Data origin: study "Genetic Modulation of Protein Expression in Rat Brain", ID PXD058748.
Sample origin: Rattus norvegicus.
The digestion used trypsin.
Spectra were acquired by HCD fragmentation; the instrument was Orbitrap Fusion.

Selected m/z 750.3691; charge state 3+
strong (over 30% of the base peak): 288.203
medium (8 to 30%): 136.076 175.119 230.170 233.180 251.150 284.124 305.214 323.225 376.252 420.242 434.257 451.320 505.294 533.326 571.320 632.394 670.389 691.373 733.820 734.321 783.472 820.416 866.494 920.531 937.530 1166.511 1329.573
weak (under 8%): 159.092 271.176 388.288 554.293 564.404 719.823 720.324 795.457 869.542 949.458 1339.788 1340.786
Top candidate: [TMTpro]-EAWEEC[Carbamidomethyl]GYHLVPADLR
ID confidence: firm
Other contenders: nothing close
Share of listed intensity explained: 67%
Bond coverage: 12 of 15
Observed mass: 2248.085 Da
Order not shown by the fragments: C6-G7, P12-D14
Marked peaks: 136.076 (imm Y); 159.092 (imm W); 175.119 (y1); 251.150 (int. HL); 271.176 (y2-17); 284.124 (int. PAD); 288.203 (y2); 305.214 (tag ion); 434.257 (b1); 505.294 (b2); 554.293 (y5-17); 571.320 (y5); 670.389 (y6); 691.373 (b3); 733.820 (b9^2); 734.321 (b9^2 13C); 783.472 (y7); 820.416 (b4); 920.531 (y8); 949.458 (b5); 1166.511 (b7); 1329.573 (b8)